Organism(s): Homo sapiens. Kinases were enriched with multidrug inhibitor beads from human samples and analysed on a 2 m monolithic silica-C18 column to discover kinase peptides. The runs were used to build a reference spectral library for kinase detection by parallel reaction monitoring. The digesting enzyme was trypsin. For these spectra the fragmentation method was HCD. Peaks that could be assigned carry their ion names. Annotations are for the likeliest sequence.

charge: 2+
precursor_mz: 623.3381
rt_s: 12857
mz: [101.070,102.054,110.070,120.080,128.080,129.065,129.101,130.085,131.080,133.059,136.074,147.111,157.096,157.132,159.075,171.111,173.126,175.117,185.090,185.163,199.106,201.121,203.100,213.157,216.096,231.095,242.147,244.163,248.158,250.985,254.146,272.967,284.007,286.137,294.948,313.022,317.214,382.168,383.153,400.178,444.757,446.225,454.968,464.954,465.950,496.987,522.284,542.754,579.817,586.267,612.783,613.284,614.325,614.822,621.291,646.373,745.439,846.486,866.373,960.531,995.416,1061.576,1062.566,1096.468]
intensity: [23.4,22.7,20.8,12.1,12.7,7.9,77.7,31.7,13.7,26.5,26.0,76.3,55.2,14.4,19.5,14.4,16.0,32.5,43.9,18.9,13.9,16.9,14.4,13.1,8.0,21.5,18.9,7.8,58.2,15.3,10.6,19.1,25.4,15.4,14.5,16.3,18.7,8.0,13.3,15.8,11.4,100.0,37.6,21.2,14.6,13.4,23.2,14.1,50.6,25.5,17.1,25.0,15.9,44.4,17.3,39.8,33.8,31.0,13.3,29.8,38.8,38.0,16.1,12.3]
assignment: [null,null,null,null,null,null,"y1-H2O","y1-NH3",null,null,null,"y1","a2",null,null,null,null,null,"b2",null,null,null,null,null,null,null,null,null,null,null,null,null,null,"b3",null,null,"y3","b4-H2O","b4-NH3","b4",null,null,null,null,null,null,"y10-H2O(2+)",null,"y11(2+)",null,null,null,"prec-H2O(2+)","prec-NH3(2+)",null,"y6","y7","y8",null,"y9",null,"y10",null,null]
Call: SPTNTVTVQ[+0.9840]GLK, 99%
Modified residues: deamidation on Q9
Formula: C53H92N14O20
Precursor error: +0.3 ppm
Explained intensity: 42%
Protein match: Ephrin type-B receptor 2 (EPHB2, P29323)
Organism: Homo sapiens
Observed mass: 1244.662 Da
Order not shown by the fragments: T7-Q9, G10-L11